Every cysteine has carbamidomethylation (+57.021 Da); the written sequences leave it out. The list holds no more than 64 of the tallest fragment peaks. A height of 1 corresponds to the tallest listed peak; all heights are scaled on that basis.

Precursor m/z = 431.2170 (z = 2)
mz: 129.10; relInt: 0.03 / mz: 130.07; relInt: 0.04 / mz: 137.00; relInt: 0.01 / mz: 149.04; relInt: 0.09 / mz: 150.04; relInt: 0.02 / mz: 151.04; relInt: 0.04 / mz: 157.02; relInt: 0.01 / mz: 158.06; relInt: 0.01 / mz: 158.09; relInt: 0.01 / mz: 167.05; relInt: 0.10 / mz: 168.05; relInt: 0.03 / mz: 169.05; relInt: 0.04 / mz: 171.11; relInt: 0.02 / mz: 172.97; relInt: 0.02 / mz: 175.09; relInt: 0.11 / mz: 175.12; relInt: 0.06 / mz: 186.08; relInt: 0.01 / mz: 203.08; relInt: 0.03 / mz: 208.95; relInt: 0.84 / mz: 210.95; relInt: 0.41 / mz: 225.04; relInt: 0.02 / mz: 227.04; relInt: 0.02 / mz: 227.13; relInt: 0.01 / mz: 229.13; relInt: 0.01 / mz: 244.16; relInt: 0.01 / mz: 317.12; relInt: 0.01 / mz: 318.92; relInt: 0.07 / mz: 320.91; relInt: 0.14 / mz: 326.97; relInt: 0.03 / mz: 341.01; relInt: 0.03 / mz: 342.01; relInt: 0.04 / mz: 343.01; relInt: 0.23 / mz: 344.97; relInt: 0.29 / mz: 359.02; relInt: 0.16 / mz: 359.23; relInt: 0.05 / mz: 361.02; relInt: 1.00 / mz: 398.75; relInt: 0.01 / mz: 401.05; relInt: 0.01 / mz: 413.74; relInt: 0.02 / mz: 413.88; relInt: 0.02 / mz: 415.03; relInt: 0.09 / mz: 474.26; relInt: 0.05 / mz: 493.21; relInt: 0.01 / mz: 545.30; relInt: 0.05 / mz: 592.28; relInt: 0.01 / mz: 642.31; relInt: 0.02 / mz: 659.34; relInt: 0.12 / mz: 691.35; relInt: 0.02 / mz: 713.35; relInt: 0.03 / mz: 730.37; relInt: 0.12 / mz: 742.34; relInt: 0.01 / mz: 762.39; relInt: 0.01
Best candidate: MANADIAR (prob. 45%); MANADLAR (prob. 45%)
Measured neutral mass: 860.419 Da
Assigned peaks for the first candidate: 158.09 y1-NH3+, 175.09 a2+, 175.12 y1+, 203.08 b2+, 229.13 y2-NH3+, 317.12 b3+, 359.23 y3+, 474.26 y4+, 545.30 y5+, 642.31 y6-NH3+, 659.34 y6+, 713.35 y7-NH3+, 730.37 y7+

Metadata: Experimental condition: organism: Nicotiana benthamiana. Protease: trypsin. Instrument used: Orbitrap Exploris 480. Fragmentation used: HCD.